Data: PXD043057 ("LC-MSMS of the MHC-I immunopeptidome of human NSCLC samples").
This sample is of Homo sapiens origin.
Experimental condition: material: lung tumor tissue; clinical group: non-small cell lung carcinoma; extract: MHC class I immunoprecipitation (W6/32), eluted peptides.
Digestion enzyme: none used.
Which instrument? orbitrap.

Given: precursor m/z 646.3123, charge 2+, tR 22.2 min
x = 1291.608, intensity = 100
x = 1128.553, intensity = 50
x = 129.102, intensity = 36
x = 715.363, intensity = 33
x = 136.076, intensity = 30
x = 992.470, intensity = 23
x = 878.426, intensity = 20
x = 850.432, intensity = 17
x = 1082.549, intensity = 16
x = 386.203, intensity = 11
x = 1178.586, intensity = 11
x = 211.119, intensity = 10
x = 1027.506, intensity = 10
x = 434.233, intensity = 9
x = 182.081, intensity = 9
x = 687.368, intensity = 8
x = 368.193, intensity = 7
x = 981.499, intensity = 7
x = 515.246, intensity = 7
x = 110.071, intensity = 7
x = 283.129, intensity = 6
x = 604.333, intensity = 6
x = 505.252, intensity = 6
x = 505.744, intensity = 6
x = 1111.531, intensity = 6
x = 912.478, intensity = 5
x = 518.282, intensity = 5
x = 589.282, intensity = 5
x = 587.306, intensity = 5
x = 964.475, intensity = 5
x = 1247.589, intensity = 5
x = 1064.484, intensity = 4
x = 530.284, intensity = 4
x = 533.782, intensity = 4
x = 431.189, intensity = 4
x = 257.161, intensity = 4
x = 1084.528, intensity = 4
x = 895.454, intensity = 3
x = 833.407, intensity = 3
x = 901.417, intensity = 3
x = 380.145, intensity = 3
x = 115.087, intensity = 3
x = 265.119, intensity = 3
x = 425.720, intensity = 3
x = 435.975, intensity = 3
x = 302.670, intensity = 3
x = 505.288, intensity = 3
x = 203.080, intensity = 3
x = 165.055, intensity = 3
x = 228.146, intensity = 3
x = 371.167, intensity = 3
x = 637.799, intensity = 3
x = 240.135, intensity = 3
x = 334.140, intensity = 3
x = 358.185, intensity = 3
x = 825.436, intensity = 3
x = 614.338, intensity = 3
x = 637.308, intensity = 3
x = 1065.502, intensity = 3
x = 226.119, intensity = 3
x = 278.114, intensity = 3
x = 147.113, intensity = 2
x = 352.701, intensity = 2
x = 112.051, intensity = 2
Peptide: ARYRGQYNTY
Confidence: 99%
PTMs: none | Theoretical neutral mass: 1290.6105 Da | Protein: Protein transport protein Sec61 subunit alpha isoform 1 (SEC61A1, P61619) | Position in protein: 270-279 | Taxon: Homo sapiens
Fragment matches:
x = 1291.608, intensity = 100, label = unknown
x = 1128.553, intensity = 50, label = unknown
x = 129.102, intensity = 36, label = unknown
x = 715.363, intensity = 33, label = b6-NH3
x = 136.076, intensity = 30, label = Y immonium
x = 992.470, intensity = 23, label = b8-NH3
x = 878.426, intensity = 20, label = b7-NH3
x = 850.432, intensity = 17, label = unknown
x = 1082.549, intensity = 16, label = unknown
x = 386.203, intensity = 11, label = unknown
x = 1178.586, intensity = 11, label = unknown
x = 211.119, intensity = 10, label = b2-NH3
x = 1027.506, intensity = 10, label = unknown
x = 434.233, intensity = 9, label = unknown
x = 182.081, intensity = 9, label = y1
x = 687.368, intensity = 8, label = unknown
x = 368.193, intensity = 7, label = unknown
x = 981.499, intensity = 7, label = unknown
x = 515.246, intensity = 7, label = unknown
x = 110.071, intensity = 7, label = unknown
x = 283.129, intensity = 6, label = y2
x = 604.333, intensity = 6, label = b5
x = 505.252, intensity = 6, label = b8^2
x = 505.744, intensity = 6, label = unknown
x = 1111.531, intensity = 6, label = unknown
x = 912.478, intensity = 5, label = unknown
x = 518.282, intensity = 5, label = unknown
x = 589.282, intensity = 5, label = unknown
x = 587.306, intensity = 5, label = b5-NH3
x = 964.475, intensity = 5, label = unknown
x = 1247.589, intensity = 5, label = unknown
x = 1064.484, intensity = 4, label = y8
x = 530.284, intensity = 4, label = b4-NH3
x = 533.782, intensity = 4, label = unknown
x = 431.189, intensity = 4, label = unknown
x = 257.161, intensity = 4, label = unknown
x = 1084.528, intensity = 4, label = unknown
x = 895.454, intensity = 3, label = b7
x = 833.407, intensity = 3, label = unknown
x = 901.417, intensity = 3, label = y7
x = 380.145, intensity = 3, label = y3-NH3
x = 115.087, intensity = 3, label = unknown
x = 265.119, intensity = 3, label = y2-H2O
x = 425.720, intensity = 3, label = unknown
x = 435.975, intensity = 3, label = unknown
x = 302.670, intensity = 3, label = b5^2
x = 505.288, intensity = 3, label = unknown
x = 203.080, intensity = 3, label = unknown
x = 165.055, intensity = 3, label = unknown
x = 228.146, intensity = 3, label = b2
x = 371.167, intensity = 3, label = unknown
x = 637.799, intensity = 3, label = p-NH3^2
x = 240.135, intensity = 3, label = unknown
x = 334.140, intensity = 3, label = unknown
x = 358.185, intensity = 3, label = b6-NH3^2
x = 825.436, intensity = 3, label = unknown
x = 614.338, intensity = 3, label = unknown
x = 637.308, intensity = 3, label = p-H2O^2
x = 1065.502, intensity = 3, label = unknown
x = 226.119, intensity = 3, label = unknown
x = 278.114, intensity = 3, label = unknown
x = 147.113, intensity = 2, label = unknown
x = 352.701, intensity = 2, label = unknown
x = 112.051, intensity = 2, label = unknown